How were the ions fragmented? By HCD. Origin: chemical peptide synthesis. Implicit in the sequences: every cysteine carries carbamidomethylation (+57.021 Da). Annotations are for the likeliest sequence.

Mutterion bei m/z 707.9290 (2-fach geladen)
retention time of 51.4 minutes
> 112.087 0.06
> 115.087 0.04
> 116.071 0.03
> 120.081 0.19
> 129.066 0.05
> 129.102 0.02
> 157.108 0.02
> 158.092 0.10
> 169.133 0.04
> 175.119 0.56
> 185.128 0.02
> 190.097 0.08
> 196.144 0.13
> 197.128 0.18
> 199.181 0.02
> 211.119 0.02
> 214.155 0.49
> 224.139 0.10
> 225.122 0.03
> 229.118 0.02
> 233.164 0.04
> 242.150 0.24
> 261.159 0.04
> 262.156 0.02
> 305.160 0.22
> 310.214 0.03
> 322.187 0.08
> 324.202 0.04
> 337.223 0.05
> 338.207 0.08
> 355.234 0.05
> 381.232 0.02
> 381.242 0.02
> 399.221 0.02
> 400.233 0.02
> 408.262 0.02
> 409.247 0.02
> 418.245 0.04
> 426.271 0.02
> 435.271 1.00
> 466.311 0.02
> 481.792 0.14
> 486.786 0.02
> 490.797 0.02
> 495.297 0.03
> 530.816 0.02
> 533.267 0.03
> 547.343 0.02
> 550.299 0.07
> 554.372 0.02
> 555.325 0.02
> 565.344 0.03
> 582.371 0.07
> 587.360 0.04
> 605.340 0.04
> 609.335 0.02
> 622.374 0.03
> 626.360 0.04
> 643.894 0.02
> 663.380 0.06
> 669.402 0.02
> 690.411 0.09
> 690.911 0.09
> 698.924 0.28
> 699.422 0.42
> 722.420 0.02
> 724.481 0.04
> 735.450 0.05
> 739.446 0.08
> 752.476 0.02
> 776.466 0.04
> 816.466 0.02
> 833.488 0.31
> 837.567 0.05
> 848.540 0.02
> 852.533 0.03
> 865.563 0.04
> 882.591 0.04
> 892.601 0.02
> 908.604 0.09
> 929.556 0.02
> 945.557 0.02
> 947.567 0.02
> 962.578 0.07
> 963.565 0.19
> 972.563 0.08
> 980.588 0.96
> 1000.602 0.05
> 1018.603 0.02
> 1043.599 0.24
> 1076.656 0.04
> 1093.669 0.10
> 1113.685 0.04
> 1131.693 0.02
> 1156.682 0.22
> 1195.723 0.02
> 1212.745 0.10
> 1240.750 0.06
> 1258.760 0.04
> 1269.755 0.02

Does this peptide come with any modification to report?
No, nothing to report.

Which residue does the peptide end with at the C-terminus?
That is arginine (R).

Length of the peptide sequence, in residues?
It contains 12 residues.

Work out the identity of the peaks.
175.12 = y1+ +R; 322.19 = y2+ +F; 435.27 = y3+ +I; 550.30 = y4+ +D; 663.38 = y5+ +L; 776.47 = y6+ +L; 833.49 = y7+ +G; 495.30 = y8++ +R; 530.82 = y9++ +A; 587.36 = y10++ +I; 643.89 = y11++ +I; 242.15 = b2+ +QI; 355.23 = b3+ +I; 426.27 = b4+ +A; 582.37 = b5+ +R; 752.48 = b7+ +GL; 865.56 = b8+ +L; 980.59 = b9+ +D; 490.80 = b9++; 1093.67 = b10+ +I; 547.34 = b10++; 1240.75 = b11+ +F; 157.11 = y1-H2O+; 158.09 = y1-NH3+; 305.16 = y2-NH3+; 418.25 = y3-NH3+; 533.27 = y4-NH3+; 816.47 = y7-NH3+; 972.56 = y8-NH3+; 486.79 = y8-NH3++; 1043.60 = y9-NH3+; 1156.68 = y10-NH3+; 224.14 = b2-H2O+; 225.12 = b2-NH3+; 337.22 = b3-H2O+; 338.21 = b3-NH3+; 408.26 = b4-H2O+; 409.25 = b4-NH3+; 565.34 = b5-NH3+; 735.45 = b7-NH3+; 848.54 = b8-NH3+; 962.58 = b9-H2O+; 963.57 = b9-NH3+; 481.79 = b9-H2O++; 214.16 = a2+; 724.48 = a7+; 837.57 = a8+; 1212.75 = a11+; 698.92 = precursor-H2O++; 699.42 = precursor-NH3++; 185.13 = IA internal; 229.12 = LD internal; 233.16 = IF-CO internal; 261.16 = IF internal; 399.22 = GLLD internal; 112.09 = imm R-NH3; 120.08 = imm F

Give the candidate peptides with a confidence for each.
QIIARGLLDIFR (very high, 99%)

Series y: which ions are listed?
y1, y2, y3, y4, y5, y6, y7, y8, y9, y10 and y11.